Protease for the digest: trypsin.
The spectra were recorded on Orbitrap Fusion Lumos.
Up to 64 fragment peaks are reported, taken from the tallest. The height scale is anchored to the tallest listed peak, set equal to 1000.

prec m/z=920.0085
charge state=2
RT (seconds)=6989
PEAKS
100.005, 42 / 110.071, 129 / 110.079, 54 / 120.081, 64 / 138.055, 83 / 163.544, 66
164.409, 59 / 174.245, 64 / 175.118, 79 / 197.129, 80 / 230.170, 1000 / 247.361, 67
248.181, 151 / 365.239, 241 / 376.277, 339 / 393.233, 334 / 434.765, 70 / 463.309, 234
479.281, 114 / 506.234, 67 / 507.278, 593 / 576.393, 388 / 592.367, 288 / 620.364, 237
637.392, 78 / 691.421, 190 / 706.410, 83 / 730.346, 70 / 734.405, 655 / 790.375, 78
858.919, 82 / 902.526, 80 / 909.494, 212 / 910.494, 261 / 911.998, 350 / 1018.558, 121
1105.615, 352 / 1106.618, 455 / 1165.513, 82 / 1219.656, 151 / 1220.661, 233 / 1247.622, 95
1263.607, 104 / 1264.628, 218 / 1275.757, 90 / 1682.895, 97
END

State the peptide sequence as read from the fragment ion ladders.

The precursor ion at m/z 920.0085 carries charge 2+, so its neutral mass is 1838.002 Da.

y-ion ladder, read starting at the C-terminus, from H2O plus a proton (19.018):
y1 376.277: +357.259 = K(+229.16)
y2 463.309: +87.032 = S
y3 576.393: +113.084 = L/I
y4 691.421: +115.028 = D
y6 909.494: +218.073 = tentatively A + M(+15.99), or M + S, order unknown
y8 1105.615: +196.121 = tentatively P + V, order unknown
y9 1219.656: +114.041 = N
What remains between the final y ion and the whole peptide (MH+)? 619.35 = a gap, left open

With a proton (1.007) as the starting point, the b ladder from the N-terminus reads:
b1 393.233: +392.226 = Y with the terminal +229.16
b2 507.278: +114.045 = N
b3 620.364: +113.086 = L/I
b4 734.405: +114.041 = N

Partial sequence: (+229.16)-YNLN[gap 196.121][gap 218.073]DLSK(+229.16). I and L are not distinguished.

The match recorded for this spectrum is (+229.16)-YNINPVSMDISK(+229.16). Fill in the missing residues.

196.121 = PV (calculated 196.121)
218.073 = SM (calculated 218.073)
The peptide's calculated mass is 1838.001 Da.

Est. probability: 99%
Explained peaks:
y1: 376.277
y2: 463.309
y3: 576.393
y4: 691.421
y6: 909.494
y8: 1105.615
y9: 1219.656
b1: 393.233
b2: 507.278
b3: 620.364
b4: 734.405
a1: 365.239
a2: 479.281
a3: 592.367
a4: 706.410
internal PV: 197.129
intact tag: 230.170
y8 isotope: 1106.618